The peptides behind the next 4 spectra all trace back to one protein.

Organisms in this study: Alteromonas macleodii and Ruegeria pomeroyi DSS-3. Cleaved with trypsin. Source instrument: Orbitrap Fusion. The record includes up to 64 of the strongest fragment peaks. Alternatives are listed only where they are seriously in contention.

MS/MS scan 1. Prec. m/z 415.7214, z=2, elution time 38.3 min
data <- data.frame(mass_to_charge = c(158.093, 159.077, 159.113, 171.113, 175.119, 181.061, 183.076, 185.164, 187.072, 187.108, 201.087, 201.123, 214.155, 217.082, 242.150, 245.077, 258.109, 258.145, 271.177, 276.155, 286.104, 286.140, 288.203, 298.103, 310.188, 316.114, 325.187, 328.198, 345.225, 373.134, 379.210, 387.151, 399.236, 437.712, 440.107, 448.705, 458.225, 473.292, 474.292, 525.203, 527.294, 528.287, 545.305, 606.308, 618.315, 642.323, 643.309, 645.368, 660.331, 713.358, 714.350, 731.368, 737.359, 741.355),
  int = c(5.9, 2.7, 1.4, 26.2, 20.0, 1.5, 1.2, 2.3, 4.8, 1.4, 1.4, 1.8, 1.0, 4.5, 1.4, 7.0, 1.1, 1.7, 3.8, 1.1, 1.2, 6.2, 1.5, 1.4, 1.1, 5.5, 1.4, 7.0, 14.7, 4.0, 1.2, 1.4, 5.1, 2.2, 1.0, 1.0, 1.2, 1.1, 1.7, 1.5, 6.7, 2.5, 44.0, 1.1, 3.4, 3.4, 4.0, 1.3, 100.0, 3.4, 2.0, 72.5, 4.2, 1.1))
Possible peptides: {"VADEAGLR": "99%"}
Interpreted peaks: {"y1": 175.12, "y2": 288.20, "y3": 345.23, "y5": 545.31, "y6": 660.33, "y7": 731.37, "b2": 171.11, "b3": 286.14, "y1-NH3": 158.09, "y2-NH3": 271.18, "y3-NH3": 328.20, "y4-NH3": 399.24, "y5-H2O": 527.29, "y6-H2O": 642.32, "y6-NH3": 643.31, "y7-H2O": 713.36, "a3": 258.15, "int(AD-CO)": 159.08, "int(EA-H2O)": 183.08, "int(AD)": 187.07, "int(EA)": 201.09, "int(DE-CO)": 217.08, "int(AGL)": 242.15, "int(DE)": 245.08, "int(EAG)": 258.11, "int(ADE-H2O)": 298.10, "int(ADE)": 316.11, "int(DEAG)": 373.13, "int(ADEA)": 387.15}

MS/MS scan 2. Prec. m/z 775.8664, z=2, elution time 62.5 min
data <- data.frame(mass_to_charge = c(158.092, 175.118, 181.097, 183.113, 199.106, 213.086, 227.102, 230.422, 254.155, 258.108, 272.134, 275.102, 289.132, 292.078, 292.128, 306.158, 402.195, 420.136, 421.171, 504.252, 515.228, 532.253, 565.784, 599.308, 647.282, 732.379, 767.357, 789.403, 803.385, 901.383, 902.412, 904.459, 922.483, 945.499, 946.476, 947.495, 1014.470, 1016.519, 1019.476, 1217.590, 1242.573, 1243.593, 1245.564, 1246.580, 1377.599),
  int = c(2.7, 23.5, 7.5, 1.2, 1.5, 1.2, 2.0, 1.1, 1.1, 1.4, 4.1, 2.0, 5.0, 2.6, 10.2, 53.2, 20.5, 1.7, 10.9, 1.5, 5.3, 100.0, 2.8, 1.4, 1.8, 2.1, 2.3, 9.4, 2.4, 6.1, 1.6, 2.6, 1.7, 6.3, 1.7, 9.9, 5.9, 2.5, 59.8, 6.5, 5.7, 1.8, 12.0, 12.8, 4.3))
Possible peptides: {"YQEVLDRDPEMR": "99%"}
Interpreted peaks: {"y1": 175.12, "y2": 306.16, "y4": 532.25, "y5": 647.28, "y6": 803.39, "y6^2+": 402.20, "y9^2+": 565.78, "b2": 292.13, "b3": 421.17, "b8": 1019.48, "b10": 1245.56, "y1-NH3": 158.09, "y2-NH3": 289.13, "y4-NH3": 515.23, "y7-NH3": 901.38, "y8-NH3": 1014.47, "y10-NH3": 1242.57, "b2-NH3": 275.10, "parent-NH3^2+": 767.36, "int(PE-CO)": 199.11, "int(DP)": 213.09, "int(PE)": 227.10, "int(QE)": 258.11, "int(DR)": 272.13}

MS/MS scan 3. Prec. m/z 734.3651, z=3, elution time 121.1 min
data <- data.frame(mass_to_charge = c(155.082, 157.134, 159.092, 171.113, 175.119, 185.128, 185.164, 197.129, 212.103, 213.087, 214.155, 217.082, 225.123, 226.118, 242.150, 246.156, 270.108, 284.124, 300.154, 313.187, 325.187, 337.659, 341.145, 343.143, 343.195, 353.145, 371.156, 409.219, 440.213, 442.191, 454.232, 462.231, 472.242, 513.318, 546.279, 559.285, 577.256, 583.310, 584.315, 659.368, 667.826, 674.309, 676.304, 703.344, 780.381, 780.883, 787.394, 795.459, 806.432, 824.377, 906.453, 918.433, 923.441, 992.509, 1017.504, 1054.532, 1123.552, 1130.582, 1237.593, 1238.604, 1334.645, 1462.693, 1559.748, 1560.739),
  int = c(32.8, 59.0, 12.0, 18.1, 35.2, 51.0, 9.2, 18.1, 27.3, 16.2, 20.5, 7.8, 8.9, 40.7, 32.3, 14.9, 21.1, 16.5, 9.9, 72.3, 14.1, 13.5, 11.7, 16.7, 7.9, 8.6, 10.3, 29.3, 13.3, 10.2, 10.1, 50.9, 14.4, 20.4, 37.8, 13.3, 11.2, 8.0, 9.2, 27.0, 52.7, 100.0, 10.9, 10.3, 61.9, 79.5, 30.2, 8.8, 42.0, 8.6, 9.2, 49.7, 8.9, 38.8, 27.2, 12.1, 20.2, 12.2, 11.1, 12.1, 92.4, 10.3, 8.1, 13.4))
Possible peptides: {"ALQLTDPGAPNMWFLHYAR": "90%"}
Interpreted peaks: {"y1": 175.12, "y2": 246.16, "y3": 409.22, "y4": 546.28, "y5": 659.37, "y6": 806.43, "y7": 992.51, "y8": 1123.55, "y9": 1237.59, "y10": 1334.65, "y10^2+": 667.83, "y11^2+": 703.34, "y12": 1462.69, "y13": 1559.75, "y13^2+": 780.38, "b2": 185.13, "b3": 313.19, "a2": 157.13, "int(PG)": 155.08, "int(PN)": 212.10, "int(DP)": 213.09, "int(LQ-CO)": 214.16, "int(TD)": 217.08, "int(PGA)": 226.12, "int(LQ)": 242.15, "int(DPG)": 270.11, "int(QLT-H2O)": 325.19, "int(DPGA)": 341.15, "int(PNM)": 343.14, "int(QLT)": 343.20, "int(TDPG)": 371.16, "imm. W": 159.09, "y13^2+ isotope": 780.88, "y9 isotope": 1238.60, "y13 isotope": 1560.74}

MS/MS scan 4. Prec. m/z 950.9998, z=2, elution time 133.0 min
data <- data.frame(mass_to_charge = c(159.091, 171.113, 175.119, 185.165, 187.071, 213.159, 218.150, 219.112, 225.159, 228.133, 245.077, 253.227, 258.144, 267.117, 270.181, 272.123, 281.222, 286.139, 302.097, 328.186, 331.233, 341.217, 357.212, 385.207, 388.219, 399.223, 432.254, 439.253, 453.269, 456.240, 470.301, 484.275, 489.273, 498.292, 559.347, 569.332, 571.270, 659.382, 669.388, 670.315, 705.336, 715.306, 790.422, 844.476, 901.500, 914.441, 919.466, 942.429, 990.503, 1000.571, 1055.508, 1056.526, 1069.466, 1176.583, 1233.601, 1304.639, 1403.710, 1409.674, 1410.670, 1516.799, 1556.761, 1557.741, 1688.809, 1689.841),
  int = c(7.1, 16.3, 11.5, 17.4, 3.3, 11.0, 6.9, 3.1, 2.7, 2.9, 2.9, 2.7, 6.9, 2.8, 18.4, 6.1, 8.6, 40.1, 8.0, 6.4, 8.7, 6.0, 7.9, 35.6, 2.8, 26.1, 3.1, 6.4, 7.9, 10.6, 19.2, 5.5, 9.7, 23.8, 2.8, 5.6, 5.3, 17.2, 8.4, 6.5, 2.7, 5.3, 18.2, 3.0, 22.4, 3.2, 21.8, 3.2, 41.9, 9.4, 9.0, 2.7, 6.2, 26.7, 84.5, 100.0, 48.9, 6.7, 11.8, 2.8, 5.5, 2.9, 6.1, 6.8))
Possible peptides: {"LVDGLVAGWAEMGLGSVAR": "99%"}
Interpreted peaks: {"y1": 175.12, "y4": 432.25, "y5": 489.27, "y7": 659.38, "y8": 790.42, "y9": 919.47, "y10": 990.50, "y11": 1176.58, "y12": 1233.60, "y13": 1304.64, "y14": 1403.71, "y15": 1516.80, "b2": 213.16, "b3": 328.19, "b4": 385.21, "b5": 498.29, "b16": 1556.76, "a2": 185.17, "a4": 357.21, "int(VAG)": 228.13, "int(LGS)": 258.14, "int(VDG)": 272.12, "int(DGL)": 286.14, "imm. W": 159.09}
Another precursor seems to contribute: AVVAGEYDHLPEGAFYMVGGIDEVIAK/3 at m/z 950.80, with b2 171.11, y2 218.15, b3 270.18, y3 331.23, b4 341.22, y5 559.35, y8 844.48, y9 901.50, b9 942.43, y10 1000.57, b10 1055.51, b14 1409.67

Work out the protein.
TPR domain protein (SPO0317, Q5LX99, Ruegeria pomeroyi).

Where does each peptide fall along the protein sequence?
YQEVLDRDPEMR (152-163), LVDGLVAGWAEMGLGSVAR (168-186), VADEAGLR (194-201), ALQLTDPGAPNMWFLHYAR (426-444).

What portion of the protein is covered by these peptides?
58/611 residues (9%).